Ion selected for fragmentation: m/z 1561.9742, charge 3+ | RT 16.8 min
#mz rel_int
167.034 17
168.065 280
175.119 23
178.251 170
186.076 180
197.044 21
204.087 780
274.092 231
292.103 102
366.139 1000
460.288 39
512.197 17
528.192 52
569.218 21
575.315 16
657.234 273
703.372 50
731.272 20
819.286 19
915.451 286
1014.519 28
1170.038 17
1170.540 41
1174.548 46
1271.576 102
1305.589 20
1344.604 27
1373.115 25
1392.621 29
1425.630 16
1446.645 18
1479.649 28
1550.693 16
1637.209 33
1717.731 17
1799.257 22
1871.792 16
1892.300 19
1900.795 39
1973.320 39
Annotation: HexNAc-2H2O (168.07), y1 (175.12), HexNAc-H2O (186.08), HexNAc (204.09), NeuAc-H2O (274.09), NeuAc (292.10), HexHexNAc (366.14), y4 (460.29), HexHexNAcFuc (512.20), Hex2HexNAc (528.19), y5 (575.32), HexHexNAcNeuAc (657.23), y6 (703.37), y8 (915.45), y9 (1014.52), Y0^2 (1170.04), Y0^2 M+1 (1170.54), y10 (1174.55), Y1^2 (1271.58), y11 (1305.59), Y1+Fuc^2 (1344.60), Y2^2 (1373.12), y12 (1392.62), y13 (1479.65), y14 (1550.69)
Call: GLTFQQNASSMC(cam)VPDQDTAIR with an N-glycan of about 2345 Da, composition not settled (90%)
Observed mass: 4682.901 Da

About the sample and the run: Material from Homo sapiens was analysed. enzyme=trypsin. The spectra come from Orbitrap Fusion Lumos, and fragmentation was by HCD.